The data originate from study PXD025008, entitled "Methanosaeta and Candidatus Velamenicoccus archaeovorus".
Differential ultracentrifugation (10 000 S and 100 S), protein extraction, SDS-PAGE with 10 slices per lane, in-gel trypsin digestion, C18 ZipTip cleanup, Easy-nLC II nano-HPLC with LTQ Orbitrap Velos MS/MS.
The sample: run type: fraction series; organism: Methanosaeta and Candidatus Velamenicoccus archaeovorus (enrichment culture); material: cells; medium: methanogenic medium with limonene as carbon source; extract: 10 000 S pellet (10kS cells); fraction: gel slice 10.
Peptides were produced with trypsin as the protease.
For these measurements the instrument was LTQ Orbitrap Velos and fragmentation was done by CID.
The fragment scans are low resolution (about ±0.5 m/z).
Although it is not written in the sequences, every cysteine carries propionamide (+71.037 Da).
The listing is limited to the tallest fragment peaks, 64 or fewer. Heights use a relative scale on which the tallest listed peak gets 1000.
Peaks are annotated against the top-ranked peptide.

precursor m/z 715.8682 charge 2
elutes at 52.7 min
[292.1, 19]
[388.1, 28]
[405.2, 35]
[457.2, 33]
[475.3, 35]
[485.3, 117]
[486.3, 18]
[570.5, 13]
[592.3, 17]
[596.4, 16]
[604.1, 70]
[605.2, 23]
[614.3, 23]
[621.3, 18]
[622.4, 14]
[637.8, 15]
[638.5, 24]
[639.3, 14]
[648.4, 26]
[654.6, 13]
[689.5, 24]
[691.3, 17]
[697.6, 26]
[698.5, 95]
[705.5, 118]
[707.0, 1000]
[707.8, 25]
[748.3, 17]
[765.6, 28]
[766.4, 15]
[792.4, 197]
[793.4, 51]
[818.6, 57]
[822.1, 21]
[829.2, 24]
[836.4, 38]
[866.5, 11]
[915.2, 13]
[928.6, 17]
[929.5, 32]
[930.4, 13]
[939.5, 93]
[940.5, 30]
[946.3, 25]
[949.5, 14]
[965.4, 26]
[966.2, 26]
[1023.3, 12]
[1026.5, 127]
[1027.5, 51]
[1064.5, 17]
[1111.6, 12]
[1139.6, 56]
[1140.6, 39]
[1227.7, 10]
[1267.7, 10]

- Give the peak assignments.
  y_5 at 485.3; y_6 at 648.4; y_7 at 705.5; y_8 at 792.4; y_9 at 939.5; y_10 at 1026.5; y_11 at 1139.6; b_3 at 405.2; b_8 at 946.3; b_4-NH3 at 475.3; b_8-NH3 at 929.5; prec-H2O++ at 707.0; y_5 iso1 at 486.3; y_8 iso1 at 793.4; b_8-NH3 iso1 at 930.4; y_9 iso1 at 940.5; y_10 iso1 at 1027.5; y_11 iso1 at 1140.6

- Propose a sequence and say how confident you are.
  1. QYLSFSGYPAGLK 99%

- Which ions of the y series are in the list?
  y5, y6, y7, y8, y9, y10 and y11.